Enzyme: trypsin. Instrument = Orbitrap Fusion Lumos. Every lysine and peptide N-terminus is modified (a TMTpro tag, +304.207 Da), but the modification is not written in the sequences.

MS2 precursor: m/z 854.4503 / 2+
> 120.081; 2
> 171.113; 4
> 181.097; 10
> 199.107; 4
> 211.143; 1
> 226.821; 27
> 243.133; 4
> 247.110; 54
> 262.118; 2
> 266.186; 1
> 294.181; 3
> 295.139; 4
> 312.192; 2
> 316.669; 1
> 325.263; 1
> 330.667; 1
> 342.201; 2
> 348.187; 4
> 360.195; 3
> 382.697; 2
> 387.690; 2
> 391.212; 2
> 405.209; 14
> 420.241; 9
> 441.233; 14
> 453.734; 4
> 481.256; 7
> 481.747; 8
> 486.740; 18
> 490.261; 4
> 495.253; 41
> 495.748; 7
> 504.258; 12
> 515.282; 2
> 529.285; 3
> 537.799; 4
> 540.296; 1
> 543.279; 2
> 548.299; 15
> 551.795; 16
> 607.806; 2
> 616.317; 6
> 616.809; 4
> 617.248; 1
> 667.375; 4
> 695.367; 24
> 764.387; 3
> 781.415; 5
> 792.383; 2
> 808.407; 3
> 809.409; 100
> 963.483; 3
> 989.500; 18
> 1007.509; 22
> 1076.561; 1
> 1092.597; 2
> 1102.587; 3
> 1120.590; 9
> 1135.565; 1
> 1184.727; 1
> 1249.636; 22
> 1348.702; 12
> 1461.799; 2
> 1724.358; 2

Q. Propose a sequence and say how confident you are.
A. DQFNPTIEVIPM (confidence 99%)

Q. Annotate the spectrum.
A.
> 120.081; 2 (imm. F)
> 171.113; 4 (internal PT-CO)
> 181.097; 10 (internal PT-H2O)
> 199.107; 4 (internal PT)
> 211.143; 1 (internal IP)
> 226.821; 27 (none)
> 243.133; 4 (internal IE)
> 247.110; 54 (y2)
> 262.118; 2 (internal FN)
> 266.186; 1 (none)
> 294.181; 3 (internal PTI-H2O)
> 295.139; 4 (none)
> 312.192; 2 (internal PTI)
> 316.669; 1 (none)
> 325.263; 1 (none)
> 330.667; 1 (none)
> 342.201; 2 (internal IEV)
> 348.187; 4 (none)
> 360.195; 3 (y3)
> 382.697; 2 (none)
> 387.690; 2 (none)
> 391.212; 2 (none)
> 405.209; 14 (none)
> 420.241; 9 (b1)
> 441.233; 14 (internal PTIE)
> 453.734; 4 (none)
> 481.256; 7 (none)
> 481.747; 8 (none)
> 486.740; 18 (none)
> 490.261; 4 (none)
> 495.253; 41 (none)
> 495.748; 7 (none)
> 504.258; 12 (none)
> 515.282; 2 (none)
> 529.285; 3 (none)
> 537.799; 4 (none)
> 540.296; 1 (none)
> 543.279; 2 (none)
> 548.299; 15 (b2)
> 551.795; 16 (none)
> 607.806; 2 (none)
> 616.317; 6 (none)
> 616.809; 4 (none)
> 617.248; 1 (none)
> 667.375; 4 (a3)
> 695.367; 24 (b3)
> 764.387; 3 (none)
> 781.415; 5 (a4)
> 792.383; 2 (b4-NH3)
> 808.407; 3 (none)
> 809.409; 100 (b4)
> 963.483; 3 (none)
> 989.500; 18 (b6-H2O)
> 1007.509; 22 (b6)
> 1076.561; 1 (none)
> 1092.597; 2 (a7)
> 1102.587; 3 (b7-H2O)
> 1120.590; 9 (b7)
> 1135.565; 1 (none)
> 1184.727; 1 (none)
> 1249.636; 22 (b8)
> 1348.702; 12 (b9)
> 1461.799; 2 (b10)
> 1724.358; 2 (none)

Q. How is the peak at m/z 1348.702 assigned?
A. m/z: 1348.702 | Ion: b9 | Description: the first 9 residues (DQFNPTIEV), charge 1+

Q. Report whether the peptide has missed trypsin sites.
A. None present.

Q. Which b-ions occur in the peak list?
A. b1, b2, b3, b4, b6, b7, b8, b9 and b10.

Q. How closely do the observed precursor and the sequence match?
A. The m/z calculates to 854.4510, so the error is -0.8 ppm.